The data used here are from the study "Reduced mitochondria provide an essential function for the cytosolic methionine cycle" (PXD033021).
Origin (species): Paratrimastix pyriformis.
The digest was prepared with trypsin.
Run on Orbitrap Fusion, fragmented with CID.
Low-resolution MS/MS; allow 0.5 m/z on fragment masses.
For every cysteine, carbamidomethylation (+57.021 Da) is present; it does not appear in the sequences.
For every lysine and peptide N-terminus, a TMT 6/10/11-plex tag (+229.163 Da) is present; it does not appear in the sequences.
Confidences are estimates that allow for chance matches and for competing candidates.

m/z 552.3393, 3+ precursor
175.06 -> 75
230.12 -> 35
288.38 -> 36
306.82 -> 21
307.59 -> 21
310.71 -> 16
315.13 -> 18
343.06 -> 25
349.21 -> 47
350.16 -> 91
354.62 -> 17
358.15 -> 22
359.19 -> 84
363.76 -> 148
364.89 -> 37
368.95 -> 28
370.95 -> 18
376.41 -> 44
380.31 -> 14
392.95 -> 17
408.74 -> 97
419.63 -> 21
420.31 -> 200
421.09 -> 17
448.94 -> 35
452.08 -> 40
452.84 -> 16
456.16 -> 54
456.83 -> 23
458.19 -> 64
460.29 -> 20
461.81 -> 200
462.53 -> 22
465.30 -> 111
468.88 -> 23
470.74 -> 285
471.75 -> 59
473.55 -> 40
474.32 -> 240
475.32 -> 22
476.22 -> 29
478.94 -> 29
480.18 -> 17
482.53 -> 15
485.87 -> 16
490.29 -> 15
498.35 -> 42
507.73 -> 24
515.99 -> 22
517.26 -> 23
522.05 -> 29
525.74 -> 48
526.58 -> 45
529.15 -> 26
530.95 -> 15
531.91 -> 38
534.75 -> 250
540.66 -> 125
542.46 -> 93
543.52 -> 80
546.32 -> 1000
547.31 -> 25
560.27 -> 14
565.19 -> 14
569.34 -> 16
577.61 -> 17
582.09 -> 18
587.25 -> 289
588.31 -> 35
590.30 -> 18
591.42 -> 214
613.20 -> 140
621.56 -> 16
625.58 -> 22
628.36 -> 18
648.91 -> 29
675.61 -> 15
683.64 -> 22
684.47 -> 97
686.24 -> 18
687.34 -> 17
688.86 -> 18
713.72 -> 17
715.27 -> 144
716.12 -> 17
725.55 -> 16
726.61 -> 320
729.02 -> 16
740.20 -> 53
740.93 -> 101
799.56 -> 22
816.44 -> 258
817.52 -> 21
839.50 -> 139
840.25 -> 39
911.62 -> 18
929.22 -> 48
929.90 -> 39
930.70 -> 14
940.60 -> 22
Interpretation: VVNALLTQIDALR [high]
Modifications: only the fixed ones; Chemical formula: C71[13C]4H132N19[15N]O21; Calculated monoisotopic mass: 1653.9980 Da; Error: -1.2 ppm; Explained intensity: 68%; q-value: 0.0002; Source protein: Pachytene checkpoint protein 2 (PAPYR_6193, A0ABQ8UJG8); Location: 265-277; Organism: Paratrimastix pyriformis
Fragment ions:
mz,ion
175.06,y1
358.15,y6++
359.19,y3
363.76,b5++
408.74,y7++
420.31,b6++
461.81,b7-H2O++
465.30,y8++
470.74,b7++
474.32,y4
475.32,y4 isotope
534.75,b8++
542.46,b3
546.32,precursor-H2O+++
587.25,y5
588.31,y5 isotope
591.42,b9++
613.20,b4
684.47,b11++
715.27,y6
716.12,y6 isotope
726.61,b5
740.93,b12++
816.44,y7
817.52,y7 isotope
839.50,b6
940.60,b7